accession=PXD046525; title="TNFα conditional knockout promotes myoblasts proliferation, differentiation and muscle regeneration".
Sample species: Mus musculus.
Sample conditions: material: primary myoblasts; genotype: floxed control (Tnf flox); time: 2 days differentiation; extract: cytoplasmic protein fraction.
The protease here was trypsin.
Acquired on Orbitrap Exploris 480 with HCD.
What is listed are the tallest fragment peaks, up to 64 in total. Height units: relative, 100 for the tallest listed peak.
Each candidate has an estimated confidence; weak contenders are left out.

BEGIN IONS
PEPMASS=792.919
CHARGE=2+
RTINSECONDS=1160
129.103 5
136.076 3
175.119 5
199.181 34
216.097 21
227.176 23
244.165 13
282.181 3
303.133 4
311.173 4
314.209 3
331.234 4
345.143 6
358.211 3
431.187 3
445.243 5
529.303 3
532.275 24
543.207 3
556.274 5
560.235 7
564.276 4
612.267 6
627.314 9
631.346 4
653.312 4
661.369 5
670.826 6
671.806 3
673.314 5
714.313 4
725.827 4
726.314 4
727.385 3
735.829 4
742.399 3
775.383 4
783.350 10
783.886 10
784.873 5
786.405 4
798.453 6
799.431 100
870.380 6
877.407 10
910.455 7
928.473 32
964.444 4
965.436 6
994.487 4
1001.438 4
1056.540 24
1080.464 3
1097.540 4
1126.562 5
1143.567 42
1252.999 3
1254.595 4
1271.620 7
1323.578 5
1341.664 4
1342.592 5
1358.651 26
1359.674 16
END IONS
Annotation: 129.103 y1-H2O; 199.181 a2; 216.097 internal-SQ; 227.176 b2; 244.165 y2; 303.133 internal-SQS; 314.209 b3; 345.143 internal-SQE; 358.211 y3; 431.187 internal-SQSQ; 445.243 y4; 529.303 b5; 532.275 y5; 556.274 internal-PAVSSN; 627.314 y12-H2O++; 631.346 y6; 670.826 y13-H2O++; 786.405 b7; 799.431 y8; 910.455 y9-H2O; 928.473 y9; 1056.540 y10; 1143.567 y11; 1254.595 y12-NH3; 1271.620 y12; 1341.664 b13; 1358.651 y13
Top candidate: ILSQSQEPAVSSNPK
ID confidence: 0.99
Could also be: none
Modifications: none | Molecular formula: C67H113N19O25 | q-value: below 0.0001 | Protein's organism: Mus musculus | Precursor neutral mass: 1583.823 Da | Order taken from the database: P8-A9, P14-K15